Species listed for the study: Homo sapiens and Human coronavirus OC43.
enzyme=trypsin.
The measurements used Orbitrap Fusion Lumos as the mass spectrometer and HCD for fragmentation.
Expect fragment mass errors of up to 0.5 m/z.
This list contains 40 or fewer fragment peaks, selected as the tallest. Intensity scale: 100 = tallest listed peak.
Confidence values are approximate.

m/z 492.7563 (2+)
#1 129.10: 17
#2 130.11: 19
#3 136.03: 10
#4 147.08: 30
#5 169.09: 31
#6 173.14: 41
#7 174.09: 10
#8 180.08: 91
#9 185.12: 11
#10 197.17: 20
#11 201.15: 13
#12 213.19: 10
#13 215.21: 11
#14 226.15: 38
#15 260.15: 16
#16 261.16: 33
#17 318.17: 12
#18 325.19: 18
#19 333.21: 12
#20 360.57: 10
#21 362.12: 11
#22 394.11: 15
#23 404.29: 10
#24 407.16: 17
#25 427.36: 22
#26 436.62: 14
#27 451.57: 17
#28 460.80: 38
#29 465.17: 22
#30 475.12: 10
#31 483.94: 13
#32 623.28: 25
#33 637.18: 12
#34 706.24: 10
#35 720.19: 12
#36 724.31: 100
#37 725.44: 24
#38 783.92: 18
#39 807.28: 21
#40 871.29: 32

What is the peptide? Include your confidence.
#1 LM[Oxidation]TSEFLK (confidence 0.99)

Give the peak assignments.
129.10: y1-H2O | 130.11: y1-NH3 | 147.08: y1 | 260.15: y2 | 261.16: b2 | 362.12: b3 | 407.16: y3 | 483.94: precursor-H2O²⁺ | 623.28: y5 | 724.31: y6 | 725.44: y6 13C | 871.29: y7